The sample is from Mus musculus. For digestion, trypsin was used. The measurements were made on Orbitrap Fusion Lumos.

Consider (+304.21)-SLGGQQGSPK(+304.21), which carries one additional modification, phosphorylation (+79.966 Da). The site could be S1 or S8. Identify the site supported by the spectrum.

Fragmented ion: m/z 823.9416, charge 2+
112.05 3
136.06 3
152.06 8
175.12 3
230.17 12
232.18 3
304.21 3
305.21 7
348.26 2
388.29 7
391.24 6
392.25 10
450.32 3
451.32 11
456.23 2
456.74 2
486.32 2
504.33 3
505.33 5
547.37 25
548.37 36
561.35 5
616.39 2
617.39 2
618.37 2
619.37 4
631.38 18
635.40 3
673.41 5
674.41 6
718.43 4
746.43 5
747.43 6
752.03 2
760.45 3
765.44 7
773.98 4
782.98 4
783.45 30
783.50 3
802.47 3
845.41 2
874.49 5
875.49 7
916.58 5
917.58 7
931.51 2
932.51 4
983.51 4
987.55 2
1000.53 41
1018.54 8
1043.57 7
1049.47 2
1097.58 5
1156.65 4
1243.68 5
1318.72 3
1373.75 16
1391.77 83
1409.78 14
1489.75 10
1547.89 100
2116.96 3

It sits on S8: (+304.21)-SLGGQQGS(+79.97)PK(+304.21). The ions b1 at 392.25, b5 at 747.43 and b6 at 875.49 fit S8 and not S1.

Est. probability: 99%
Ions assigned:
305.21,cleaved tag
392.25,b1
451.32,y1
505.33,b2
548.37,y2
617.39,y3-H3PO4
619.37,b4
674.41,y4-H3PO4
747.43,b5
802.47,y5-H3PO4
875.49,b6
932.51,b7
987.55,y7-H3PO4